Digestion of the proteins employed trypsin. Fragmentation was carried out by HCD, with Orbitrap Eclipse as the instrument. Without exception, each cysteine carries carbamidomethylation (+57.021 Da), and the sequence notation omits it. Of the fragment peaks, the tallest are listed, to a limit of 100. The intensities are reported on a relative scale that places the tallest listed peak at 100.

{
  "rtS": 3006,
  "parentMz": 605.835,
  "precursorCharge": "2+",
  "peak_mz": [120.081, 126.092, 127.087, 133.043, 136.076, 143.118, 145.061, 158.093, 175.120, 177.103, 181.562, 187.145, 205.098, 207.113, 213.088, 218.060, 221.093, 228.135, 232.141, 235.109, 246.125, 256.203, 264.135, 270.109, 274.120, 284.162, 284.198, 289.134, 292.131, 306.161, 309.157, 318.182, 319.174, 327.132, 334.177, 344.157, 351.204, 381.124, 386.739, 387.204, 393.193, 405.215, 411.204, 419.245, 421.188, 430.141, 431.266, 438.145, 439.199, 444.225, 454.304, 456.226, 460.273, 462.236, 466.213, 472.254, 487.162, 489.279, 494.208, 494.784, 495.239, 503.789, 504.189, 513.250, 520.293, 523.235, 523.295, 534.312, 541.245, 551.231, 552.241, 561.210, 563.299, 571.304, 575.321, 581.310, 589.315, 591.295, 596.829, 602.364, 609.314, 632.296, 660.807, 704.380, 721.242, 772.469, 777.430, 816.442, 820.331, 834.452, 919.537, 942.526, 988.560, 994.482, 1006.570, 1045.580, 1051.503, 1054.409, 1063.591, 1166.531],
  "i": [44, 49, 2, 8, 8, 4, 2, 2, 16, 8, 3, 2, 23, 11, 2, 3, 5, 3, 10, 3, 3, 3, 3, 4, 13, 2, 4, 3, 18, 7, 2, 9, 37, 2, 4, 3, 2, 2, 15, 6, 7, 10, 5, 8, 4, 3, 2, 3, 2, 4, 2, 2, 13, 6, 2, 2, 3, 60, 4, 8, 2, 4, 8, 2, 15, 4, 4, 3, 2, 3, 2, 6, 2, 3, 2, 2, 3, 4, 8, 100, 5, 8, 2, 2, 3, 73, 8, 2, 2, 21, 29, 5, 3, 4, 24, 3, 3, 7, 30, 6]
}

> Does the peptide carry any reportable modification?
Yes. Present: acetylation on K5 and acetylation on K7.

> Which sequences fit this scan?
1. FGSFK[Acetyl]LK[Acetyl]SGR | 90%

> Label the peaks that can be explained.
175.120 → y(1)
232.141 → y(2)
319.174 → y(3)
489.279 → y(4)
602.364 → y(5)
772.469 → y(6)
386.739 → y(6)(2+)
919.537 → y(7)
460.273 → y(7)(2+)
1006.570 → y(8)
503.789 → y(8)(2+)
1063.591 → y(9)
205.098 → b(2)
292.131 → b(3)
439.199 → b(4)
158.093 → y(1)-NH3
472.254 → y(4)-NH3
988.560 → y(8)-H2O
494.784 → y(8)-H2O(2+)
1045.580 → y(9)-H2O
523.295 → y(9)-H2O(2+)
274.120 → b(3)-H2O
421.188 → b(4)-H2O
591.295 → b(5)-H2O
704.380 → b(6)-H2O
177.103 → a(2)
264.135 → a(3)
411.204 → a(4)
596.829 → prec-H2O(2+)
145.061 → int GS
207.113 → int SF-CO
235.109 → int SF
256.203 → int K[Acetyl]L-CO
284.198 → int K[Acetyl]L
318.182 → int FK[Acetyl]
387.204 → int SFK[Acetyl]-H2O
405.215 → int SFK[Acetyl]
431.266 → int FK[Acetyl]L
454.304 → int K[Acetyl]LK[Acetyl]
462.236 → int GSFK[Acetyl]
120.081 → F immonium
126.092 → K(ac)-NH3 immonium
143.118 → K(ac) immonium

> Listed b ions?
b2, b3 and b4.